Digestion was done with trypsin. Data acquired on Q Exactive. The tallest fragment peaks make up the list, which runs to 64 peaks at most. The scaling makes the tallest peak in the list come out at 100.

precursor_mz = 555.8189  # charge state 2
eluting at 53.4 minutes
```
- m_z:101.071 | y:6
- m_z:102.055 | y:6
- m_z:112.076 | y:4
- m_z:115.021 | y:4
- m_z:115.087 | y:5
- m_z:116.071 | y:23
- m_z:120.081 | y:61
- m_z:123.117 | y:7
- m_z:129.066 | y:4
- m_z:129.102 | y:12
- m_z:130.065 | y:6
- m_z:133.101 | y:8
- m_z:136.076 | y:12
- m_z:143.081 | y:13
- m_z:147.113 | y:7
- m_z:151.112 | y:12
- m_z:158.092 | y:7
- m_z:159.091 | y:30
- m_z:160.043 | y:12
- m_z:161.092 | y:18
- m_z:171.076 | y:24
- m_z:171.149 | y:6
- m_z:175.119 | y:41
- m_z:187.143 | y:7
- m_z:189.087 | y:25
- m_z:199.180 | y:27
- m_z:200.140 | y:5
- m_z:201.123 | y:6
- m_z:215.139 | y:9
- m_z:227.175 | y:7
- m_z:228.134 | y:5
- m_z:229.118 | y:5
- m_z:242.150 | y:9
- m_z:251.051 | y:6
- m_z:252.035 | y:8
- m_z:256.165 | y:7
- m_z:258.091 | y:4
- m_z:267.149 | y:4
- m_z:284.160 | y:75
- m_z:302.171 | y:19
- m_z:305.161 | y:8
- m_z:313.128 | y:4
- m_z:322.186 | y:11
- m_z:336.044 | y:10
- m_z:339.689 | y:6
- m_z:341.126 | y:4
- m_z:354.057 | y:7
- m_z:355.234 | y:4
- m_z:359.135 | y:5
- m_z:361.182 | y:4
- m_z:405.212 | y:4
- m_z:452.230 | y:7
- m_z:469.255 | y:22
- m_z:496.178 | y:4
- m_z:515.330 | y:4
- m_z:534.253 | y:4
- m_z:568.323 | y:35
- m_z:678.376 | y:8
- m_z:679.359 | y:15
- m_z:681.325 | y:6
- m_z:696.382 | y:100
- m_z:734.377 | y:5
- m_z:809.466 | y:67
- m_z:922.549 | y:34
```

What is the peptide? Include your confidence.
{"STLIQVFFR": "firm, 99%"}

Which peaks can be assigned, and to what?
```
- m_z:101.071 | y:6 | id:immonium Q
- m_z:102.055 | y:6 | id:unassigned
- m_z:112.076 | y:4 | id:unassigned
- m_z:115.021 | y:4 | id:unassigned
- m_z:115.087 | y:5 | id:unassigned
- m_z:116.071 | y:23 | id:unassigned
- m_z:120.081 | y:61 | id:immonium F
- m_z:123.117 | y:7 | id:unassigned
- m_z:129.066 | y:4 | id:unassigned
- m_z:129.102 | y:12 | id:unassigned
- m_z:130.065 | y:6 | id:unassigned
- m_z:133.101 | y:8 | id:unassigned
- m_z:136.076 | y:12 | id:unassigned
- m_z:143.081 | y:13 | id:unassigned
- m_z:147.113 | y:7 | id:unassigned
- m_z:151.112 | y:12 | id:unassigned
- m_z:158.092 | y:7 | id:y1-NH3
- m_z:159.091 | y:30 | id:unassigned
- m_z:160.043 | y:12 | id:unassigned
- m_z:161.092 | y:18 | id:a2
- m_z:171.076 | y:24 | id:b2-H2O
- m_z:171.149 | y:6 | id:unassigned
- m_z:175.119 | y:41 | id:y1
- m_z:187.143 | y:7 | id:internal-TL-CO
- m_z:189.087 | y:25 | id:b2
- m_z:199.180 | y:27 | id:internal-LI-CO
- m_z:200.140 | y:5 | id:internal-QV-CO
- m_z:201.123 | y:6 | id:unassigned
- m_z:215.139 | y:9 | id:internal-TL
- m_z:227.175 | y:7 | id:internal-LI
- m_z:228.134 | y:5 | id:internal-QV
- m_z:229.118 | y:5 | id:unassigned
- m_z:242.150 | y:9 | id:internal-IQ
- m_z:251.051 | y:6 | id:unassigned
- m_z:252.035 | y:8 | id:unassigned
- m_z:256.165 | y:7 | id:unassigned
- m_z:258.091 | y:4 | id:unassigned
- m_z:267.149 | y:4 | id:unassigned
- m_z:284.160 | y:75 | id:b3-H2O
- m_z:302.171 | y:19 | id:b3
- m_z:305.161 | y:8 | id:y2-NH3
- m_z:313.128 | y:4 | id:unassigned
- m_z:322.186 | y:11 | id:y2
- m_z:336.044 | y:10 | id:unassigned
- m_z:339.689 | y:6 | id:unassigned
- m_z:341.126 | y:4 | id:unassigned
- m_z:354.057 | y:7 | id:unassigned
- m_z:355.234 | y:4 | id:internal-LIQ
- m_z:359.135 | y:5 | id:unassigned
- m_z:361.182 | y:4 | id:unassigned
- m_z:405.212 | y:4 | id:unassigned
- m_z:452.230 | y:7 | id:y3-NH3
- m_z:469.255 | y:22 | id:y3
- m_z:496.178 | y:4 | id:unassigned
- m_z:515.330 | y:4 | id:unassigned
- m_z:534.253 | y:4 | id:unassigned
- m_z:568.323 | y:35 | id:y4
- m_z:678.376 | y:8 | id:unassigned
- m_z:679.359 | y:15 | id:y5-NH3
- m_z:681.325 | y:6 | id:unassigned
- m_z:696.382 | y:100 | id:y5
- m_z:734.377 | y:5 | id:unassigned
- m_z:809.466 | y:67 | id:y6
- m_z:922.549 | y:34 | id:y7
```

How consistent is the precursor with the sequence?
The calculated m/z equals 555.8189; accordingly, the error equals -0.1 ppm.

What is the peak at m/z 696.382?
m/z: 696.382 | Ion: y5 | Description: the last 5 residues (QVFFR), charge 1+

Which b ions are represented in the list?
b2 and b3.

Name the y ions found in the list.
y1, y2, y3, y4, y5, y6 and y7.